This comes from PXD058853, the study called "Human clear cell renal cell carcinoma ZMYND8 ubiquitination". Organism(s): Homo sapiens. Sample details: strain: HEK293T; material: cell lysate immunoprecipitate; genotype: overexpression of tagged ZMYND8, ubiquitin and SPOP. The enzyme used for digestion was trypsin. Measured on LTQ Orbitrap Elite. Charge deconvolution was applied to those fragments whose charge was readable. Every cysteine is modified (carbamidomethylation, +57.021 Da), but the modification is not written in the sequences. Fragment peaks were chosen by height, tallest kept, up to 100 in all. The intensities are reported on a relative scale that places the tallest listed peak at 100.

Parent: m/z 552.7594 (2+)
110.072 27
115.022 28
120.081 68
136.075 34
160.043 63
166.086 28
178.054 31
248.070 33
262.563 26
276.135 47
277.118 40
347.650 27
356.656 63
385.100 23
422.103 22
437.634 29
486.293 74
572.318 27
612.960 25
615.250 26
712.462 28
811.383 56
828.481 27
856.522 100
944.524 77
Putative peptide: GGHFDTPVQF, probability 85%
Error: +0.6 ppm
Cleavages seen: 4 of 9
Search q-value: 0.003
Protein: Headcase protein homolog (HECA, Q9UBI9)
Protein positions: 334-343
Measured neutral mass: 1103.504 Da
Stretches of unproven order: G1-T6
Interpreted peaks:
166.086 y1
615.250 b6
356.656 b7++
811.383 b8
276.135 y2-H2O
277.118 y2-NH3
347.650 b7-H2O++
110.072 immonium H
120.081 immonium F